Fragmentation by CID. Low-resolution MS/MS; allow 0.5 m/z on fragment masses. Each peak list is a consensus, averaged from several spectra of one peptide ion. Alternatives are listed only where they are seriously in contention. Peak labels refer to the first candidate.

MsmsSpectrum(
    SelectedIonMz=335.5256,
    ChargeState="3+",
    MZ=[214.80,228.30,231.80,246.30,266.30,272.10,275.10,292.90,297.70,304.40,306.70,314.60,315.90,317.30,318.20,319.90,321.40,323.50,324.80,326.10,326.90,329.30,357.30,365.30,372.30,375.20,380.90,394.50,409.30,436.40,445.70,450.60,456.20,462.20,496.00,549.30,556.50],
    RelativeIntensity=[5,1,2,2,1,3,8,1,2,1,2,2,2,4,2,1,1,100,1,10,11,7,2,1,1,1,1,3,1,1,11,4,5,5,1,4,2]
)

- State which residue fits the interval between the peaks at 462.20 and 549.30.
  It works out to 87.10, which fits serine (S) (residue mass 87.03).

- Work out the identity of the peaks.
  y2 (246.30); y4 (462.20); y5 (549.30); y5++ (275.10); y8++ (445.70); b4 (456.20); b5++ (272.10); a3 (329.30)

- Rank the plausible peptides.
  1. DKLVSSEVK, probability 99%

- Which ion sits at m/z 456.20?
  m/z 456.20 represents b4, namely the first 4 residues (DKLV), charge 1+.

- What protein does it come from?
  DNA gyrase subunit B (gyrB, P0AES6), residues 338 to 346.

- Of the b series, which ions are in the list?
  b4 and b5.